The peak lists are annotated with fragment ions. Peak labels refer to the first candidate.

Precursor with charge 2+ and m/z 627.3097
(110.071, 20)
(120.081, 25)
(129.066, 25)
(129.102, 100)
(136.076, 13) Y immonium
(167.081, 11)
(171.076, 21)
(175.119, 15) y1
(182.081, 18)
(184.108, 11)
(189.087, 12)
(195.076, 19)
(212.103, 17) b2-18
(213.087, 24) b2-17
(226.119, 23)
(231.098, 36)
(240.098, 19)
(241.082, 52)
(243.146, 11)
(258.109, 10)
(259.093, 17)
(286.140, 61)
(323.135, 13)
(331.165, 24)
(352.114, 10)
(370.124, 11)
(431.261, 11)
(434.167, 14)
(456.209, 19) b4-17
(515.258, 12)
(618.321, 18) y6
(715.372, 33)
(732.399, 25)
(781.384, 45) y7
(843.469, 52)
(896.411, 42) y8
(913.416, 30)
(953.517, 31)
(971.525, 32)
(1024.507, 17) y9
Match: QTKDYAESVGR
Reliability: almost certain
PTMs: none
Explained intensity: 21%
Protein match: Nuclear receptor coactivator 5 (NCOA5, Q9HCD5)
Organism: Homo sapiens
Measured neutral mass: 1252.605 Da

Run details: Organism(s): Homo sapiens. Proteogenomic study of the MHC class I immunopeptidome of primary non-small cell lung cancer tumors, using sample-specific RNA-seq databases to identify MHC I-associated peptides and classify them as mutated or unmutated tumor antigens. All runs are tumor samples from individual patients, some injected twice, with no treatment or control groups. Conditions of this sample: material: lung tumor tissue; clinical group: non-small cell lung carcinoma; extract: MHC class I immunoprecipitation (W6/32), eluted peptides. Digestion enzyme: none used. Spectrometer: orbitrap.